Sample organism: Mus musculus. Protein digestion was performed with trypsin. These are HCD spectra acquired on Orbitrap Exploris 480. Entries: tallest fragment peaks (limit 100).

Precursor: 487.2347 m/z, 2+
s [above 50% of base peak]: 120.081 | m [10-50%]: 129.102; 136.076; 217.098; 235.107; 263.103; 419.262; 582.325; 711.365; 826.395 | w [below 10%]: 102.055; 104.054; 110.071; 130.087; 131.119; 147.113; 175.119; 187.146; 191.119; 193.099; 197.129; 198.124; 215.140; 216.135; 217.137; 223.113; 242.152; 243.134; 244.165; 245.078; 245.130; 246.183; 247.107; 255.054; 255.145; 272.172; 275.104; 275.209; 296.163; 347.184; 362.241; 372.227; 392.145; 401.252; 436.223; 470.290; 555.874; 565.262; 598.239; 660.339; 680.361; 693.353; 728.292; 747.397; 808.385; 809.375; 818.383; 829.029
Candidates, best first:
1. FDEYGSKK - 0.99
Mods: none; Calculated mass: 972.4553 Da; Bond coverage: 7 of 7; Source protein: Endoplasmin (Hsp90b1, P08113); Residues: 398-405; Cleavage: one end was not made by the enzyme
Peak assignments:
  120.081 Imm-F
  826.395 y7
  129.102 y1-H2O
  711.365 y6
  263.103 b2
  582.325 y5
  235.107 a2
  419.262 y4
  136.076 Imm-Y
  147.113 y1
  693.353 y6-H2O
  130.087 y1-NH3
  102.055 Imm-E
  808.385 y7-H2O
  275.209 y2
  245.078 internal DE
  216.135 internal SK
  392.145 b3
  362.241 y3
  347.184 y6-H2O++
  809.375 y7-NH3
  198.124 internal SK-H2O
  436.223 internal YGSK
  401.252 y4-H2O